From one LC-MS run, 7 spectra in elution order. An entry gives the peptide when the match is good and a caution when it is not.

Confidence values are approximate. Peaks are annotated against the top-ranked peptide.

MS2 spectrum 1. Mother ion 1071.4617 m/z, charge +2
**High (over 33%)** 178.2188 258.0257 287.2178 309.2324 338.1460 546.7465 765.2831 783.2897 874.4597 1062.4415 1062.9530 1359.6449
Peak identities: 338.1460 [b3], 765.2831 [b7-H2O], 783.2897 [b7], 874.4597 [y8], 1062.4415 [parent-H2O++], 1062.9530 [parent-NH3++], 1359.6449 [y13]
Proposed peptides:
#1 EAHSDENPSEGDGAVNKEEK, 60%

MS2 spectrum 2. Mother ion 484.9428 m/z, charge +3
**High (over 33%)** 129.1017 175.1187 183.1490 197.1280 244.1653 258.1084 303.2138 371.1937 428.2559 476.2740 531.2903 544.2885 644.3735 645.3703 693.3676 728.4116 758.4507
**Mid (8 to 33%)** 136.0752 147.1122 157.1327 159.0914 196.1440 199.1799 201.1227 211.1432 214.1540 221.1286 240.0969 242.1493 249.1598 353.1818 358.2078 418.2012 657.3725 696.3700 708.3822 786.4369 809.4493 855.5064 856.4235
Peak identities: 175.1187 [y1], 201.1227 [a2], 418.2012 [y3], 531.2903 [y4], 644.3735 [y5], 696.3700 [b6], 809.4493 [b7]
Proposed peptides:
#1 DLKPQNLLINER, 90%
Mods: none
Precursor error: -2.1 ppm
Order not fixed by the main ion series: D1-N6, N10-E11

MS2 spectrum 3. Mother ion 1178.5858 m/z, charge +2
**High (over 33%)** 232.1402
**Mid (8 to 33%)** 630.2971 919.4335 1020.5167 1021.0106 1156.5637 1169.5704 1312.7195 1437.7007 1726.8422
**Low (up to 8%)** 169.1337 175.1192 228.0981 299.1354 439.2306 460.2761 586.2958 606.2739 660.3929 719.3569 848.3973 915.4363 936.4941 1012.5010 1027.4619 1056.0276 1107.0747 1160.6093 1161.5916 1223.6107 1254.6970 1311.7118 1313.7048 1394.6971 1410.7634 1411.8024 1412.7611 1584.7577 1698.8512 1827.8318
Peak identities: 175.1192 [y1], 228.0981 [b3-H2O], 232.1402 [y2], 299.1354 [b4-H2O], 439.2306 [int. PVGGGA], 630.2971 [y5], 719.3569 [y12-NH3++], 915.4363 [y7], 1020.5167 [y19++], 1021.0106 [y19++ isotope], 1027.4619 [y8-NH3], 1056.0276 [y20++], 1169.5704 [parent-H2O++], 1437.7007 [y12-NH3], 1584.7577 [y13-NH3], 1726.8422 [b18]
Proposed peptides:
#1 GSTAPVGGGAFPTIVEREPWDGR, 90%
Mods: none
Precursor error: -1.6 ppm
Protein: Protein disulfide-isomerase A6 (PDIA6, Q15084)
Position in protein: 393-415
Order not fixed by the main ion series: G1-T3, P5-E16, R17-E18, P19-D21

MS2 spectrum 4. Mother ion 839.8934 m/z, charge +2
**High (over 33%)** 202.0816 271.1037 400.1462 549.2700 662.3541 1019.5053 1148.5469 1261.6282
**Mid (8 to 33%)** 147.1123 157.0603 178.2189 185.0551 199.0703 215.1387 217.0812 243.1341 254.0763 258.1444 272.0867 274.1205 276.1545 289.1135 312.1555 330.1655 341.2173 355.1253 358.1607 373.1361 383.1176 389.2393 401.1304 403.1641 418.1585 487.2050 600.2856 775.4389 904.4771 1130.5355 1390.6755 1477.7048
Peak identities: 147.1123 [y1], 185.0551 [b2-NH3], 199.0703 [int. SE-H2O], 202.0816 [b2], 215.1387 [int. EL-CO], 217.0812 [int. SE], 243.1341 [int. EL], 258.1444 [y2-H2O], 271.1037 [b3-H2O], 272.0867 [b3-NH3], 274.1205 [int. LC(cam)], 276.1545 [y2], 289.1135 [b3], 312.1555 [int. SEL-H2O], 330.1655 [int. SEL], 358.1607 [int. LED], 389.2393 [y3], 400.1462 [b4-H2O], 401.1304 [b4-NH3], 403.1641 [int. C(cam)LE], 418.1585 [b4], 487.2050 [int. ELED], 549.2700 [y4], 662.3541 [y5], 775.4389 [y6], 904.4771 [y7], 1019.5053 [y8], 1148.5469 [y9], 1261.6282 [y10], 1390.6755 [y11], 1477.7048 [y12]
Proposed peptides:
#1 SNSELEDEILC(cam)LEK, 99%
Mods: carbamidomethylation on C11
Precursor error: -2.7 ppm
Order not fixed by the main ion series: S1-N2

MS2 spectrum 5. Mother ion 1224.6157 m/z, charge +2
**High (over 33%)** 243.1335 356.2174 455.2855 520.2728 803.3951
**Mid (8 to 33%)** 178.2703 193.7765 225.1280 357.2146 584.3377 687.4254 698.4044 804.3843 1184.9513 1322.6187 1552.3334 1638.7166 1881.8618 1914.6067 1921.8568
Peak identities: 243.1335 [b2], 356.2174 [b3], 455.2855 [b4], 520.2728 [y4], 803.3951 [y7], 1322.6187 [y12], 1638.7166 [y15]
Proposed peptides:
#1 ELLVIELSDNPGVHEPGEPEFK, 90%
Mods: none
Precursor error: -2.1 ppm
Protein: Carboxypeptidase E (CPE, P16870)
Position in protein: 87-108
Order not fixed by the main ion series: E1-L2, I5-L7, S8-N10, P11-E15, P16-E18, P19-K22

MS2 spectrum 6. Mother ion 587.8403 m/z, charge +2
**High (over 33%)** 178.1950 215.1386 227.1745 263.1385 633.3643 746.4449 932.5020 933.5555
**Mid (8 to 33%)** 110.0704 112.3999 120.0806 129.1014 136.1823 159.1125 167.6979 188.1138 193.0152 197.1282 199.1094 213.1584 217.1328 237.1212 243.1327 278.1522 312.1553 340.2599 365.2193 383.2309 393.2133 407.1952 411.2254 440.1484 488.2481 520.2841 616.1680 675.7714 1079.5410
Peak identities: 129.1014 [y1-H2O], 215.1386 [a2], 243.1327 [b2], 278.1522 [y2], 312.1553 [b3-H2O], 340.2599 [int. LLL], 407.1952 [y3], 411.2254 [b4-H2O], 520.2841 [y4], 633.3643 [y5], 746.4449 [y6]
Proposed peptides:
#1 ELSVLLLEMK, 99%
Mods: none
Precursor error: -1.6 ppm
Protein: Golgin subfamily B member 1 (GOLGB1, Q14789)
Position in protein: 558-567
Order not fixed by the main ion series: E1-L2, S3-V4, M9-K10

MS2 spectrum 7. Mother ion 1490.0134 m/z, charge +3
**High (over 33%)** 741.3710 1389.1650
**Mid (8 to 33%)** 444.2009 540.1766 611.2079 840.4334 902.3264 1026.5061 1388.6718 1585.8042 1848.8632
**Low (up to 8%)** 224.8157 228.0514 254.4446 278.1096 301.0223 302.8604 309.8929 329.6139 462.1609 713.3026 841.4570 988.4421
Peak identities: 278.1096 [b2], 444.2009 [y3], 462.1609 [int. M(ox)DAQ], 540.1766 [b4], 611.2079 [b5], 741.3710 [y6], 840.4334 [y7], 902.3264 [b7], 1026.5061 [y8], 1388.6718 [y24++], 1389.1650 [y24++ isotope], 1585.8042 [y14]
Proposed peptides:
#1 NYM(ox)DAQYYGEIGIGTPPQC(cam)FTVVFDTGSSNLWVPSIHC(cam)K, 90%
Mods: oxidation on M3, carbamidomethylation on C19 and carbamidomethylation on C38
Precursor error: -2.3 ppm
Protein: Cathepsin D (CTSD, P07339)
Position in protein: 73-111
Order not fixed by the main ion series: N1-Y2, M3-D4, Q6-Y7, Y8-T15, P16-D25, T26-L31, P34-I36, H37-K39

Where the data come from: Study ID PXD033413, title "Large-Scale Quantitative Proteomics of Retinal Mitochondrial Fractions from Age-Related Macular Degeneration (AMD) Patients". Species sampled: Homo sapiens. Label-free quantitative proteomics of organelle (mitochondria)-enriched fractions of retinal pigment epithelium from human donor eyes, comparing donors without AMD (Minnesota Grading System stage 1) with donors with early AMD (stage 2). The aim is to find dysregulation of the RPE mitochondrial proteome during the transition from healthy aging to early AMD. Digestion enzyme: trypsin. Spectrometer: Orbitrap Fusion Lumos.